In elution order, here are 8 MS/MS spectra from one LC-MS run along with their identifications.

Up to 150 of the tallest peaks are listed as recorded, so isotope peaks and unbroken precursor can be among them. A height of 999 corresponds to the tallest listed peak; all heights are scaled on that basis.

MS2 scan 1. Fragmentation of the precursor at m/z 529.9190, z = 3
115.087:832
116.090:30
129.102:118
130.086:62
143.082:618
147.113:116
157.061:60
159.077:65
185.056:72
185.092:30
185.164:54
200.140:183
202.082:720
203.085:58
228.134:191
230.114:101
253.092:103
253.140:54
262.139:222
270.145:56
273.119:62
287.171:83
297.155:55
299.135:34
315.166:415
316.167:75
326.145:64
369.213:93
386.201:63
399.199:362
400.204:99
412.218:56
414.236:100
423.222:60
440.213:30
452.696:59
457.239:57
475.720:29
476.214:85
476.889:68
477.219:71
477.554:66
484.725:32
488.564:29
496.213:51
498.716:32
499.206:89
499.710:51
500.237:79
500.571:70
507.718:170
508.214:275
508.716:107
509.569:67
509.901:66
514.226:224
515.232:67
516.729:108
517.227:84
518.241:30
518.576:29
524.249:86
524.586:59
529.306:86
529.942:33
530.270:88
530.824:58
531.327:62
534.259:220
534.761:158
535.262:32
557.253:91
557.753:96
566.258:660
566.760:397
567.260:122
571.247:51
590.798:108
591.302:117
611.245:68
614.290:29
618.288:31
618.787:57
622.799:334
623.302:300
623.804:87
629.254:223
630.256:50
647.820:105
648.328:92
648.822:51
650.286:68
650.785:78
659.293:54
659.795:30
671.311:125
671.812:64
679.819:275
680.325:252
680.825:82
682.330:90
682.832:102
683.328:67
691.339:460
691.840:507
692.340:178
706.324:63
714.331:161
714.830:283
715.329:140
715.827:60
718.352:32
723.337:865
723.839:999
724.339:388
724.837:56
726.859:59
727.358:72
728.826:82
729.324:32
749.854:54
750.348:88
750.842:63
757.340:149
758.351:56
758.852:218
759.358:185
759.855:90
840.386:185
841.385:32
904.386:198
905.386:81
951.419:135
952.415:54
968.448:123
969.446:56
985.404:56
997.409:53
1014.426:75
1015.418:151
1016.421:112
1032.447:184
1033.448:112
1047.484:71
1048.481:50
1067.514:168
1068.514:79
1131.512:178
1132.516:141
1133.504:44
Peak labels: a2 (115.087) | a2 iso1 (116.090) | y1-18 (129.102) | y1-17 (130.086) | b2 (143.082) | y1 (147.113) | int(AS) (159.077) | int(NI-28) (200.140) | int(SN) (202.082) | int(SN) iso1 (203.085) | int(NI) (228.134) | b3 (230.114) | int(DH) (253.092) | y2 (262.139) | int(ASN) (273.119) | int(SNI-18) (297.155) | int(SNI) (315.166) | int(SNI) iso1 (316.167) | b4-18 (326.145) | int(ASNI) (386.201) | y3 (399.199) | y3 iso1 (400.204) | int(SNIV) (414.236) | b5-17 (440.213) | y7^2+ (452.696) | b5 (457.239) | y8-64^2+ (484.725) | y4-18 (496.213) | y8-18^2+ (507.718) | y8-17^2+ (508.214) | y8-17^2+ iso1 (508.716) | y4 (514.226) | y4 iso1 (515.232) | y8^2+ (516.729) | y8^2+ iso1 (517.227) | precursor-17^3+ (524.249) | precursor-17^3+ iso1 (524.586) | y9-64^2+ (534.259) | y9-64^2+ iso1 (534.761) | y9-64^2+ iso2 (535.262) | y9-18^2+ (557.253) | y9-18^2+ iso1 (557.753) | y9^2+ (566.258) | y9^2+ iso1 (566.760) | y9^2+ iso2 (567.260) | y10-64^2+ (590.798) | y10-64^2+ iso1 (591.302) | y5-18 (611.245) | y10-17^2+ (614.290) | y10^2+ (622.799) | y10^2+ iso1 (623.302) | y10^2+ iso2 (623.804) | y5 (629.254) | y5 iso1 (630.256) | y11-64^2+ (647.820) | y11-64^2+ iso1 (648.328) | y11-17^2+ (671.311) | y11-17^2+ iso1 (671.812) | y11^2+ (679.819) | y11^2+ iso1 (680.325) | y11^2+ iso2 (680.825) | y12-64^2+ (691.339) | y12-64^2+ iso1 (691.840) | y12-64^2+ iso2 (692.340) | y12-18^2+ (714.331) | y12-17^2+ (714.830) | y12-17^2+ iso1 (715.329) | y12-17^2+ iso2 (715.827) | y12^2+ (723.337) | y12^2+ iso1 (723.839) | y12^2+ iso2 (724.339) | y12^2+ iso3 (724.837) | y13-64^2+ (726.859) | y13-64^2+ iso1 (727.358) | y13-18^2+ (749.854) | y13-17^2+ (750.348) | y6 (757.340) | y6 iso1 (758.351) | y13^2+ (758.852) | y13^2+ iso1 (759.358) | y13^2+ iso2 (759.855) | y7-64 (840.386) | y7-64 iso1 (841.385) | y7 (904.386) | y7 iso1 (905.386) | y8-64 (968.448) | y8-64 iso1 (969.446) | y8-18 (1014.426) | y8-17 (1015.418) | y8-17 iso1 (1016.421) | y8 (1032.447) | y8 iso1 (1033.448) | y9-64 (1067.514) | y9-64 iso1 (1068.514) | y9 (1131.512) | y9 iso1 (1132.516)
Ranked matches:
  AASNIVQM(ox)KDDHDK [99%]
Calculated mass: 1586.7359 Da
Mass error: -0.4 ppm
Taxon: Homo sapiens
Residues the ladder does not order: none

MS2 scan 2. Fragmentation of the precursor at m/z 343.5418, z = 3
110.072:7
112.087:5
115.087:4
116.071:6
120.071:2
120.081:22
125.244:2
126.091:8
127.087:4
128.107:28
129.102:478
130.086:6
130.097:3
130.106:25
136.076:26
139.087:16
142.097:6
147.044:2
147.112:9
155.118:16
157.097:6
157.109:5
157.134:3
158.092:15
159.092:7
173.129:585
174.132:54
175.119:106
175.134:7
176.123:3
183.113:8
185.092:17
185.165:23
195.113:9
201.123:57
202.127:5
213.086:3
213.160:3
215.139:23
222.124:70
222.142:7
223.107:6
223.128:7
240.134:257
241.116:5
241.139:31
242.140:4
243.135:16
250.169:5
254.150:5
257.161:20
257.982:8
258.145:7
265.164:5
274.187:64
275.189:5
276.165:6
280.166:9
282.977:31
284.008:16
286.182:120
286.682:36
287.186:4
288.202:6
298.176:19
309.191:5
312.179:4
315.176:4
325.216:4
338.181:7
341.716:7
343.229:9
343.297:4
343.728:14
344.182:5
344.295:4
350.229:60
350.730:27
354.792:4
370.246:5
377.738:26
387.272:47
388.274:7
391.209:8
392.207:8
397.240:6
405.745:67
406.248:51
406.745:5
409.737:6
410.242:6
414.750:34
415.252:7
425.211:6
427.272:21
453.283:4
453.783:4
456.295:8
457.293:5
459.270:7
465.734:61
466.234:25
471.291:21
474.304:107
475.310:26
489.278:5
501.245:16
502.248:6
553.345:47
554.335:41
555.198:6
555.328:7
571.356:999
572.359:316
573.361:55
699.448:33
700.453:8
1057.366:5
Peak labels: imm(R-17) (112.087) | int(PS-28) (157.097) | y1-18 (157.109) | y1-17 (158.092) | a2 (173.129) | a2 iso1 (174.132) | y1 (175.119) | a2 iso2 (175.134) | y1 iso1 (176.123) | b2-18 (183.113) | int(PS) (185.092) | int(IV-28) (185.165) | b2 (201.123) | b2 iso1 (202.127) | int(IV) (213.160) | int(LE-28) (215.139) | int(EK-18) (240.134) | int(EK-18) iso1 (241.139) | int(EK-18) iso2 (242.140) | int(LE) (243.135) | y2-17 (257.161) | int(EK) (258.145) | y2 (274.187) | y2 iso1 (275.189) | int(PSI-18) (280.166) | y5^2+ (286.182) | y5^2+ iso1 (286.682) | y5^2+ iso2 (287.186) | int(PSI) (298.176) | y6-17^2+ (341.716) | y6^2+ (350.229) | y6^2+ iso1 (350.730) | y3-17 (370.246) | y3 (387.272) | y3 iso1 (388.274) | y7-18^2+ (405.745) | y7-18^2+ iso1 (406.248) | y7^2+ (414.750) | y7^2+ iso1 (415.252) | y4-18 (456.295) | y4-18 iso1 (457.293) | y8^2+ (471.291) | y4 (474.304) | y4 iso1 (475.310) | y5-18 (553.345) | y5-17 (554.335) | y5 (571.356) | y5 iso1 (572.359) | y5 iso2 (573.361) | y6 (699.448) | y6 iso1 (700.453)
Ranked matches:
  SLEKPSIVR [99%]
Calculated mass: 1027.6026 Da
Mass error: +0.9 ppm
Taxon: Homo sapiens
Residues the ladder does not order: none

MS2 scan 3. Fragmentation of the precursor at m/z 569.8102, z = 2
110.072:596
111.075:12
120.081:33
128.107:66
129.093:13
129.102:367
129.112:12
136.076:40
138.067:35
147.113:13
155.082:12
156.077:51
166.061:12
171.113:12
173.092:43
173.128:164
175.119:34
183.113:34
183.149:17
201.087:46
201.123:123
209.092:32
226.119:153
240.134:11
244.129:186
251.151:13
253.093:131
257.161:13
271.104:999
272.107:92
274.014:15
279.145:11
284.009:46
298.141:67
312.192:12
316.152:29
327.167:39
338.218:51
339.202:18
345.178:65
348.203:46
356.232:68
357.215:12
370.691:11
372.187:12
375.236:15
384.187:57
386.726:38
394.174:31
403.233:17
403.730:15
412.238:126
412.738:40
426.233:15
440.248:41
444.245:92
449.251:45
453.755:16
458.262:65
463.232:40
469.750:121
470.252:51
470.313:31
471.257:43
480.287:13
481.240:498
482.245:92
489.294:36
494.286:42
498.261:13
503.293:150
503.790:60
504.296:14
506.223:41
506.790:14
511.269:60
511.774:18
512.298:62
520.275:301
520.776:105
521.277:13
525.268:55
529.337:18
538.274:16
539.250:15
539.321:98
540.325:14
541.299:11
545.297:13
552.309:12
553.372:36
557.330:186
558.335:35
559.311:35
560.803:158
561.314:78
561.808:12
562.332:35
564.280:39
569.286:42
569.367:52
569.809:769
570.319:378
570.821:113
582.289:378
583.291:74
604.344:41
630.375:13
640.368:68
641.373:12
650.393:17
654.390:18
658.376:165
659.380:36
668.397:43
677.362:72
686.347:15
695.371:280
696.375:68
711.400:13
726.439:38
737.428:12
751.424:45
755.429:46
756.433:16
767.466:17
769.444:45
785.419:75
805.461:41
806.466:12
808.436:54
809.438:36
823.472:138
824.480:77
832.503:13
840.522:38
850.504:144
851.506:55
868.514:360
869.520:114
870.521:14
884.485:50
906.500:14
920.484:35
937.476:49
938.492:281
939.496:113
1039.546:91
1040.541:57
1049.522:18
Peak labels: imm(H) (110.072) | imm(H) iso1 (111.075) | a2 (173.128) | b2-18 (183.113) | b2 (201.123) | int(DK) (244.129) | int(IH) (251.151) | y2-18 (253.093) | y2 (271.104) | y2 iso1 (272.107) | b3-18 (298.141) | int(LTP) (312.192) | b3 (316.152) | int(TDK-18) (327.167) | int(TDK) (345.178) | int(PIH) (348.203) | int(DKL) (357.215) | y3 (384.187) | y7-18^2+ (403.233) | y7^2+ (412.238) | y7^2+ iso1 (412.738) | b4-18 (426.233) | b4 (444.245) | int(TPIH) (449.251) | int(TDKL) (458.262) | y4-18 (463.232) | y8^2+ (469.750) | y8^2+ iso1 (470.252) | y4 (481.240) | y4 iso1 (482.245) | b9-18^2+ (494.286) | b9^2+ (503.293) | b9^2+ iso1 (503.790) | b9^2+ iso2 (504.296) | y9-18^2+ (511.269) | y9-18^2+ iso1 (511.774) | y9^2+ (520.275) | y9^2+ iso1 (520.776) | y9^2+ iso2 (521.277) | a5 (529.337) | b5-18 (539.321) | b5-18 iso1 (540.325) | b5 (557.330) | b5 iso1 (558.335) | precursor-18^2+ (560.803) | y5-18 (564.280) | precursor^2+ (569.809) | y5 (582.289) | y5 iso1 (583.291) | b6-18 (640.368) | b6-18 iso1 (641.373) | b6 (658.376) | b6 iso1 (659.380) | y6-18 (677.362) | y6 (695.371) | y6 iso1 (696.375) | b7 (755.429) | b7 iso1 (756.433) | y7-18 (805.461) | y7-18 iso1 (806.466) | y7 (823.472) | y7 iso1 (824.480) | a8 (840.522) | b8-18 (850.504) | b8-18 iso1 (851.506) | b8 (868.514) | b8 iso1 (869.520) | b8 iso2 (870.521) | y8-18 (920.484) | y8 (938.492) | y8 iso1 (939.496) | y9 (1039.546) | y9 iso1 (1040.541)
Ranked matches:
  VTDKLTPIHD [99%]
Calculated mass: 1137.6030 Da
Mass error: +2.5 ppm
Taxon: Homo sapiens
Residues the ladder does not order: none

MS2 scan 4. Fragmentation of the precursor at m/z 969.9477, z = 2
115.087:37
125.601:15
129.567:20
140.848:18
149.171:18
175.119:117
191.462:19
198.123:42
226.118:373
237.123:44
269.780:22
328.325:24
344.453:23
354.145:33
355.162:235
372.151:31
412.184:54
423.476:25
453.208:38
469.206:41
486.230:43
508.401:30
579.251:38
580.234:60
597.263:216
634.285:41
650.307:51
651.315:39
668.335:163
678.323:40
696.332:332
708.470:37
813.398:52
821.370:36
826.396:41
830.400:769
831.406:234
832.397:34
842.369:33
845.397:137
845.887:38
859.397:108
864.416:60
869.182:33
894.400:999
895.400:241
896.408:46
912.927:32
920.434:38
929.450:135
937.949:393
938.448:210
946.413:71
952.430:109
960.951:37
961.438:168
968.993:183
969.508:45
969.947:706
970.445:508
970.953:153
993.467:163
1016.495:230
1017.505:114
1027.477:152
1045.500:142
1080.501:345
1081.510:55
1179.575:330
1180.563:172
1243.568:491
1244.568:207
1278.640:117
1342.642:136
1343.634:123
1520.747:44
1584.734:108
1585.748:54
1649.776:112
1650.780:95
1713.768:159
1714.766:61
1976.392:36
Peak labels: y1 (175.119) | a2 (198.123) | b2 (226.118) | b3 (355.162) | int(QEGG) (372.151) | b4 (412.184) | b5 (469.206) | b6-18 (579.251) | b6-17 (580.234) | b6 (597.263) | y6 (650.307) | y6 iso1 (651.315) | a7 (668.335) | b7-18 (678.323) | b7 (696.332) | y8-64 (830.400) | a8 (831.406) | b8-17 (842.369) | b8 (859.397) | y8 (894.400) | y8 iso1 (895.400) | y8 iso2 (896.408) | precursor-64^2+ (937.949) | precursor-64^2+ iso1 (938.448) | precursor-18^2+ (960.951) | precursor-17^2+ (961.438) | precursor^2+ (969.947) | precursor^2+ iso1 (970.445) | precursor^2+ iso2 (970.953) | y9 (993.467) | a10 (1017.505) | b10-18 (1027.477) | b10 (1045.500) | y10 (1080.501) | y10 iso1 (1081.510) | y11 (1243.568) | y11 iso1 (1244.568) | y12-64 (1278.640) | y12 (1342.642) | y12 iso1 (1343.634) | y15 (1584.734) | y15 iso1 (1585.748) | y16-64 (1649.776) | y16-64 iso1 (1650.780) | y16 (1713.768) | y16 iso1 (1714.766)
Ranked matches:
  PQEGGQVYSVPM(ox)GGMMVR [90%]
Calculated mass: 1937.8798 Da
Mass error: +0.6 ppm
Taxon: Homo sapiens
Residues the ladder does not order: P1-Q2, P11-M12, G13-V17

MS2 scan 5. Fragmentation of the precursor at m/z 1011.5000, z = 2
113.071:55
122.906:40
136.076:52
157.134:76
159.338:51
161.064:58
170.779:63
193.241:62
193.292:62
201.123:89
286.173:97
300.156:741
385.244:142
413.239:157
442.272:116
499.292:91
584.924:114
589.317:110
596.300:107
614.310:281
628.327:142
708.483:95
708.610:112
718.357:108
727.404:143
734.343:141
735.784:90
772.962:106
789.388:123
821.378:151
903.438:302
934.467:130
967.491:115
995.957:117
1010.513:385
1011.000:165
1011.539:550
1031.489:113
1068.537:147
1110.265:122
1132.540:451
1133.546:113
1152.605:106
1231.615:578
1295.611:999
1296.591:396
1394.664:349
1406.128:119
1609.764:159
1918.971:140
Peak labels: imm(Y) (136.076) | a2 (157.134) | int(IS) (201.123) | y3 (286.173) | b3 (300.156) | a4 (385.244) | b4 (413.239) | y4 (442.272) | y5 (589.317) | b6 (628.327) | y6 (718.357) | b7 (727.404) | y7 (789.388) | y8 (903.438) | y9-64 (967.491) | y9 (1031.489) | y10-64 (1068.537) | y10 (1132.540) | y10 iso1 (1133.546) | y11 (1295.611) | y12 (1394.664) | y14 (1609.764)
Ranked matches:
  IADISQVYTQNAEM(ox)RPLG [99%]
Calculated mass: 2020.9888 Da
Mass error: -1.7 ppm
Taxon: Homo sapiens
Residues the ladder does not order: I1-D3, S5-Q6, P16-G18

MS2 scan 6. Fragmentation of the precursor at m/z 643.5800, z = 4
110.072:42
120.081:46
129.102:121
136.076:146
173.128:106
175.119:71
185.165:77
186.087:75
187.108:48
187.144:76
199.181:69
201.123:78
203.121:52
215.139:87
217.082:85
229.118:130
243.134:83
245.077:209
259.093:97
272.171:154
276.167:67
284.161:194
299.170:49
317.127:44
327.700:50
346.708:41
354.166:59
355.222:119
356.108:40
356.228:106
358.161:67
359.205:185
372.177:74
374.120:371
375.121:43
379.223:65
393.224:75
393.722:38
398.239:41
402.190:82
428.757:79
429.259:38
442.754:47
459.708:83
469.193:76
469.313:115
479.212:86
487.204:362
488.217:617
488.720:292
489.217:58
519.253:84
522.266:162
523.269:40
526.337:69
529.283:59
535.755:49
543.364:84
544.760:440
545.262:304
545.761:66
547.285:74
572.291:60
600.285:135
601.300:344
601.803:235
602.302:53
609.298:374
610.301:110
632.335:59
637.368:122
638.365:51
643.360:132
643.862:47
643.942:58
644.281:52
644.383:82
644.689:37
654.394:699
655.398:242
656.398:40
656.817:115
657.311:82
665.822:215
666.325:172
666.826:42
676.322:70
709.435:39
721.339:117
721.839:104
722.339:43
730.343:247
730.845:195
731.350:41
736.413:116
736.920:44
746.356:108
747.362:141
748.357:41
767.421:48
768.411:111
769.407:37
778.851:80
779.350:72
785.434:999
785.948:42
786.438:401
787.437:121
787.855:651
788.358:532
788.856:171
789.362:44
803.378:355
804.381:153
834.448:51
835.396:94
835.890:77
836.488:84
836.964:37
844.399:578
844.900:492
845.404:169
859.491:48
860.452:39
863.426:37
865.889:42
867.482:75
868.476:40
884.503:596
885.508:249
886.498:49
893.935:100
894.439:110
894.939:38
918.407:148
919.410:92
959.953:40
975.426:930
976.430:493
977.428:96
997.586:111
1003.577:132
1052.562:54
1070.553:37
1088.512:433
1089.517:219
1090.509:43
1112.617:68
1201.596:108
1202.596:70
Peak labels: imm(H) (110.072) | b2-18^2+ (120.081) | imm(Y) (136.076) | y1 (175.119) | int(GQ) (186.087) | int(ID-28) (201.123) | int(EL-28) (215.139) | int(DE-28) (217.082) | int(ID) (229.118) | int(EL) (243.134) | int(DE) (245.077) | int(EE) (259.093) | y2 (272.171) | int(LGQ) (299.170) | int(GQM) (317.127) | b6^2+ (327.700) | int(EEL-18) (354.166) | int(DEE-18) (356.108) | int(IDE) (358.161) | y3 (359.205) | int(EEL) (372.177) | int(DEE) (374.120) | int(DEE) iso1 (375.121) | b7^2+ (393.224) | b7^2+ iso1 (393.722) | int(QVLG) (398.239) | y7^2+ (402.190) | b8^2+ (442.754) | y8^2+ (459.708) | b4 (469.313) | y9-18^2+ (479.212) | int(IDEE) (487.204) | y9^2+ (488.217) | y9^2+ iso1 (488.720) | y9^2+ iso2 (489.217) | y4 (522.266) | y4 iso1 (523.269) | b5 (526.337) | y10-18^2+ (535.755) | y10^2+ (544.760) | y10^2+ iso1 (545.262) | y10^2+ iso2 (545.761) | y11^2+ (601.300) | y11^2+ iso1 (601.803) | y11^2+ iso2 (602.302) | y5 (609.298) | y5 iso1 (610.301) | b6-17 (637.368) | b6-17 iso1 (638.365) | b6 (654.394) | b6 iso1 (655.398) | b6 iso2 (656.398) | y12-18^2+ (656.817) | y12^2+ (665.822) | y12^2+ iso1 (666.325) | y12^2+ iso2 (666.826) | y13-18^2+ (721.339) | y13-18^2+ iso1 (721.839) | y13-18^2+ iso2 (722.339) | y13^2+ (730.343) | y13^2+ iso1 (730.845) | y13^2+ iso2 (731.350) | y6 (746.356) | b7-18 (767.421) | b7-17 (768.411) | b7-17 iso1 (769.407) | y14-18^2+ (778.851) | y14-18^2+ iso1 (779.350) | b7 (785.434) | b7 iso1 (786.438) | b7 iso2 (787.437) | y14^2+ (787.855) | y14^2+ iso1 (788.358) | y14^2+ iso2 (788.856) | y14^2+ iso3 (789.362) | y7 (803.378) | y7 iso1 (804.381) | y15-18^2+ (835.396) | y15^2+ (844.399) | y15^2+ iso1 (844.900) | y15^2+ iso2 (845.404) | b8-17 (867.482) | b8 (884.503) | b8 iso1 (885.508) | y16^2+ (893.935) | y16^2+ iso1 (894.439) | y16^2+ iso2 (894.939) | y8 (918.407) | y8 iso1 (919.410) | y9 (975.426) | y9 iso1 (976.430) | y9 iso2 (977.428) | b9 (997.586) | y10 (1088.512) | y10 iso1 (1089.517) | b10 (1112.617) | y11 (1201.596) | y11 iso1 (1202.596)
Ranked matches:
  KQVLGQMVIDEELLGDGHSYSPR [99%]
Calculated mass: 2570.2799 Da
Mass error: +4.3 ppm
Taxon: Homo sapiens
Residues the ladder does not order: K1-L4

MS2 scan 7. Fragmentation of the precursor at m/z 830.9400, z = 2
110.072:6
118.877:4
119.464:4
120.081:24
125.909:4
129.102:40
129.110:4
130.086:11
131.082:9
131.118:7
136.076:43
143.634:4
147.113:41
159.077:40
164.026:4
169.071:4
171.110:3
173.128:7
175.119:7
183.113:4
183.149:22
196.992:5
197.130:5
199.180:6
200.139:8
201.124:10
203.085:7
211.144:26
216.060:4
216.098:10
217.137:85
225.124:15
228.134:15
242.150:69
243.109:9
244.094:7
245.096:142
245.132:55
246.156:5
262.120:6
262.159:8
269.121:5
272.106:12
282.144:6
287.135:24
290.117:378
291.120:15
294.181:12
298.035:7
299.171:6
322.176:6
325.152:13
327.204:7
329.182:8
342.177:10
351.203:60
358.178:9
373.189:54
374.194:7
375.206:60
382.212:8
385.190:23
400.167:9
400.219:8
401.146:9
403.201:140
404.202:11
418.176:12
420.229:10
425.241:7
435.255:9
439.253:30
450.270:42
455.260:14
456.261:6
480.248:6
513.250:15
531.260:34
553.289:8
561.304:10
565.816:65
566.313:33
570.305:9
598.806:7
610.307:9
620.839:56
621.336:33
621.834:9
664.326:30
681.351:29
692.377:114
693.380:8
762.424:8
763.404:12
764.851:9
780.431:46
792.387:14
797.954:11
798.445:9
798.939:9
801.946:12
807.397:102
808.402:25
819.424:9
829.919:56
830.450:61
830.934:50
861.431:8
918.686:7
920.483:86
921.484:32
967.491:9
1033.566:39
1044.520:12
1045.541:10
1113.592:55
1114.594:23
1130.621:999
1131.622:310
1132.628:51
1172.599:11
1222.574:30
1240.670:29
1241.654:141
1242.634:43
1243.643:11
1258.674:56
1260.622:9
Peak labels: imm(F) (120.081) | y1-18 (129.102) | y1-17 (130.086) | a2 (131.082) | y1 (147.113) | b2 (159.077) | int(PL-28) (183.149) | int(QV-28) (200.139) | int(AM) (203.085) | int(PL) (211.144) | int(ML-28) (217.137) | int(QV) (228.134) | int(LQ) (242.150) | int(NQ) (243.109) | int(ML) (245.132) | a3 (262.120) | b3-18 (272.106) | b3 (290.117) | b3 iso1 (291.120) | y2 (294.181) | int(NQV) (342.177) | y3 (351.203) | int(MLQ) (373.189) | int(MLQ) iso1 (374.194) | a4 (375.206) | b4-18 (385.190) | b4 (403.201) | b4 iso1 (404.202) | int(PLLD) (439.253) | y4 (450.270) | b5-18 (513.250) | b5 (531.260) | y5-17 (561.304) | y10^2+ (565.816) | y10^2+ iso1 (566.313) | b6-18 (610.307) | y11-18^2+ (620.839) | y11-18^2+ iso1 (621.336) | y11-18^2+ iso2 (621.834) | y6 (692.377) | y6 iso1 (693.380) | y7 (807.397) | y7 iso1 (808.402) | y8 (920.483) | y8 iso1 (921.484) | y9 (1033.566) | y10-17 (1113.592) | y10-17 iso1 (1114.594) | y10 (1130.621) | y10 iso1 (1131.622) | y10 iso2 (1132.628) | y11-18 (1240.670) | y11-17 (1241.654) | y11 (1258.674)
Ranked matches:
  SAMLQPLLDNQVGFK [99%]
Calculated mass: 1659.8654 Da
Mass error: +0.0 ppm
Taxon: Homo sapiens
Residues the ladder does not order: S1-A2, N10-Q11

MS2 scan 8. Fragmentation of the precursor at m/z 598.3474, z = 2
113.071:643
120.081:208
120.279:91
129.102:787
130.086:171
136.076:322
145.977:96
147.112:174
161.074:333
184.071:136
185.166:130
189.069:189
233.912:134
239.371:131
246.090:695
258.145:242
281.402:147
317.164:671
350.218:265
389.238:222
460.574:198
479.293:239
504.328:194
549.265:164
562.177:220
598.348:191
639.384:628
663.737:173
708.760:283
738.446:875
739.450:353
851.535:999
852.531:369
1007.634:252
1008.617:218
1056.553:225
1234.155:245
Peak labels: y1-18 (129.102) | y1-17 (130.086) | y1 (147.112) | a2 (161.074) | b2 (189.069) | b3 (246.090) | y2-18 (258.145) | int(IVH) (350.218) | y3 (389.238) | precursor^2+ (598.348) | y5 (639.384) | y6 (738.446) | y6 iso1 (739.450) | y7 (851.535) | y7 iso1 (852.531) | y9 (1007.634)
Ranked matches:
  GMGVIVHIIEK [99%]
Calculated mass: 1194.6795 Da
Mass error: +0.7 ppm
Taxon: Homo sapiens
Residues the ladder does not order: G1-M2, H7-I8, I9-E10

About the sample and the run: Source organism: Homo sapiens. Fragmentation was carried out by HCD.